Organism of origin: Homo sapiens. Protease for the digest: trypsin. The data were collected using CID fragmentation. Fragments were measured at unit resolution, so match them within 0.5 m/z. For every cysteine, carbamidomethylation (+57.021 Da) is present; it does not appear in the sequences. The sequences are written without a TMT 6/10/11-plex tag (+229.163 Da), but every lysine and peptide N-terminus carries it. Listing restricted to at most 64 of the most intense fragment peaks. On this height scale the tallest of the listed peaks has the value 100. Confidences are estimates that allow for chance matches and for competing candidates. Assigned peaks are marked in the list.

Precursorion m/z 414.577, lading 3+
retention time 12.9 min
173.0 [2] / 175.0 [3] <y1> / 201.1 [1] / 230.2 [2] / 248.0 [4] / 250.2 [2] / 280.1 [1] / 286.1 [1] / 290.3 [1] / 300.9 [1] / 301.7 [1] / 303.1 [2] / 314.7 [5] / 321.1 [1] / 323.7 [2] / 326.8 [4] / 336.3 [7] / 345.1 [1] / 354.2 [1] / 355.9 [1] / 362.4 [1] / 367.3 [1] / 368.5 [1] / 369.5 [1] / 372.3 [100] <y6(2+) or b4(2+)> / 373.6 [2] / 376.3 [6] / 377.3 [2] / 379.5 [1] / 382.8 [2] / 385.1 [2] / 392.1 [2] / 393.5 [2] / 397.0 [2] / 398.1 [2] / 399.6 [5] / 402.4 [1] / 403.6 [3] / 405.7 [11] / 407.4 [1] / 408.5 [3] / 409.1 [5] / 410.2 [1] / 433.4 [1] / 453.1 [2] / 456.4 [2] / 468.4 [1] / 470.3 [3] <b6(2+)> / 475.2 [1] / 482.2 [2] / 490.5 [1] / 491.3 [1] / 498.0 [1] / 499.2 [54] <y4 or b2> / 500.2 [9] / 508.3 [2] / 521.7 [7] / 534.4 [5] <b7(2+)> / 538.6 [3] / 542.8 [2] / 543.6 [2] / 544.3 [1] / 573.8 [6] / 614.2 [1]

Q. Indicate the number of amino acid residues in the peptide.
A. It has 8 residues.

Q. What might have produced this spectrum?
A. RLEDPVQR [fairly high, 95%]

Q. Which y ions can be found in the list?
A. y1.

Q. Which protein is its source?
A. Sickle tail protein homolog (KIAA1217, Q5T5P2), residues 695 to 702.

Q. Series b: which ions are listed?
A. b6 and b7.